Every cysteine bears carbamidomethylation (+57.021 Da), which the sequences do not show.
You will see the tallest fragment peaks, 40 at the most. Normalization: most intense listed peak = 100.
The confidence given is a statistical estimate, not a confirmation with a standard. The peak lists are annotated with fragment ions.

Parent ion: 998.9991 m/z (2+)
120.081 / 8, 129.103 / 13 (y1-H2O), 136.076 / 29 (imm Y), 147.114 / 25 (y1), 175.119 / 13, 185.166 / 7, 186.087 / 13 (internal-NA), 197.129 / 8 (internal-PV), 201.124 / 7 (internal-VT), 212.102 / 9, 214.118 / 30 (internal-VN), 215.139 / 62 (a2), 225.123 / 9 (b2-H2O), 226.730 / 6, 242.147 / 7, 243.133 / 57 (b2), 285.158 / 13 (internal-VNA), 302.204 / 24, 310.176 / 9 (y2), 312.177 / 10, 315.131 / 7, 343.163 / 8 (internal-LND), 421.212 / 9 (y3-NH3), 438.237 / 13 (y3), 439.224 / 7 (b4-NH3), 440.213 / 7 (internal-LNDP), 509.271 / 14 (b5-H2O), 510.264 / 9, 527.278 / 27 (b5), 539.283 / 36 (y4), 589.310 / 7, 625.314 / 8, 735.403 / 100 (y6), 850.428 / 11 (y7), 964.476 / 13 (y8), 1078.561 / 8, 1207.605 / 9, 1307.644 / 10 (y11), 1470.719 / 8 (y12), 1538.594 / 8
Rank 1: ELVNAYTELNDPVTQYK, probability 99%
Calculated monoisotopic mass: 1995.9789 Da
Share of listed intensity explained: 79%
Bond coverage: 10 of 16
Organism: Phaeodactylum tricornutum
Observed mass: 1995.984 Da
Order taken from the database: E1-L2, V3-A5, T7-L9, P12-V13

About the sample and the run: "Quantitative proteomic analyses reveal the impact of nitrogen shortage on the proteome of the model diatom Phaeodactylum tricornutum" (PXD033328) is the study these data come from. Organism: Phaeodactylum tricornutum. Recorded for this sample: strain: Pt1 CCMP2561; material: cells; time: 7 days. Protease for the digest: trypsin. Spectra were acquired by HCD fragmentation; the instrument was Q Exactive HF.